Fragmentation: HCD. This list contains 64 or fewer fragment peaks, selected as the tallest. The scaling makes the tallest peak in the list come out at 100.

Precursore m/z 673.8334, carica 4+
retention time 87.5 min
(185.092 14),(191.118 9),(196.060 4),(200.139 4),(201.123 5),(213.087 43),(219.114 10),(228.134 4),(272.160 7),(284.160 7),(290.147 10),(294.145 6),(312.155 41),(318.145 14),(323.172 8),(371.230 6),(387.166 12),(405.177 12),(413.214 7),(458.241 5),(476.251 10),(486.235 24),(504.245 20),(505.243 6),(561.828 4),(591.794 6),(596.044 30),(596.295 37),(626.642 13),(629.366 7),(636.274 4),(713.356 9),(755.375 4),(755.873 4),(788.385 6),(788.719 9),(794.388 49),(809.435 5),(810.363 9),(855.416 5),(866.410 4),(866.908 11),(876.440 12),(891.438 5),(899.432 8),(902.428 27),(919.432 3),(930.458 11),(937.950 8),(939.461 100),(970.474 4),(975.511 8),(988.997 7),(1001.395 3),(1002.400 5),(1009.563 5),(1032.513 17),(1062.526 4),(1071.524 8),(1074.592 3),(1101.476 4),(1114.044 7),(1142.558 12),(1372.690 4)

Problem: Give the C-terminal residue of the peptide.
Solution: Lysine, i.e. K.

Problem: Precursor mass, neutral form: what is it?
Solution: The neutral mass is 2691.304 Da, from (m/z − 1.00728) × 4.

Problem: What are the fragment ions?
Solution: 413.214 is y3, 713.356 is y6, 899.432 is y7, 970.474 is y8, 1071.524 is y9, 1372.690 is y12, 755.375 is y13++, 855.416 is y15++, 939.461 is y17++, 626.642 is y17+++, 988.997 is y18++, 1032.513 is y19++, 1114.044 is y20++, 1142.558 is y21++, 794.388 is y22+++, 596.044 is y22++++, 213.087 is b2, 312.155 is b3, 930.458 is y17-H2O++, 294.145 is b3-H2O, 185.092 is a2, 284.160 is a3, 318.145 is PGY internal, 405.177 is PGYS internal, 504.245 is PGYSV internal, 596.295 is y22++++ iso1, 755.873 is y13++ iso1

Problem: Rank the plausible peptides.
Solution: DPVPGYSVPAAEHSTITAWGKDHEK
Conf.: 99%